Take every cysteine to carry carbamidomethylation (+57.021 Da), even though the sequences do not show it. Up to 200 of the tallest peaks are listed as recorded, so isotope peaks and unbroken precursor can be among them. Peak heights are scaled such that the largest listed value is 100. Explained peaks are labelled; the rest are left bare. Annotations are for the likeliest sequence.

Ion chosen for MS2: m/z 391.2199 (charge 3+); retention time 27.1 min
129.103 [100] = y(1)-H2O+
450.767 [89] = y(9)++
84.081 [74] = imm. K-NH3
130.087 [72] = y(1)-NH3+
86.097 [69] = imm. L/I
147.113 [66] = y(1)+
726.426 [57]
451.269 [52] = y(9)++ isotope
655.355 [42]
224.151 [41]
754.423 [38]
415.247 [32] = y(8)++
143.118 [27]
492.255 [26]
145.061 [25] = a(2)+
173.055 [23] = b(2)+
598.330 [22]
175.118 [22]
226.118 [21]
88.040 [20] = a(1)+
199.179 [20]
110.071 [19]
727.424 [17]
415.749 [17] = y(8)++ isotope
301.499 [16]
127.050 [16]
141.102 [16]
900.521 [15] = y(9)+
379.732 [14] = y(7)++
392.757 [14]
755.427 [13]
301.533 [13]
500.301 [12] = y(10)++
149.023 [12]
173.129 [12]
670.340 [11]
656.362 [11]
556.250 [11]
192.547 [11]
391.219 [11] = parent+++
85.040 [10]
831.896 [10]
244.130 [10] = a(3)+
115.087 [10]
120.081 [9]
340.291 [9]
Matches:
#1 DGVAALRGEGVK (90%)
Calculated monoisotopic mass: 1170.6357 Da
Mass error: +1.9 ppm
Share of listed intensity explained: 56%
Cleavages seen: 5 of 11
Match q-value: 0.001
Precursor neutral mass: 1170.638 Da
Residues the ladder does not order: D1-G2, L6-V11

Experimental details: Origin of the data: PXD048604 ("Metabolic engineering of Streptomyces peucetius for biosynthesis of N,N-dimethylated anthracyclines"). Organism(s): Streptomyces peucetius subsp. caesius. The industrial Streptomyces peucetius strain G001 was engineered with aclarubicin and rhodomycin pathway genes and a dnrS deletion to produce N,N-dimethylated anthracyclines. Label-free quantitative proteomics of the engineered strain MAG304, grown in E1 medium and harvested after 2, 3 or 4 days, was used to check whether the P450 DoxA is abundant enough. Digestion was done with trypsin. Recorded with HCD fragmentation (instrument: Q Exactive HF).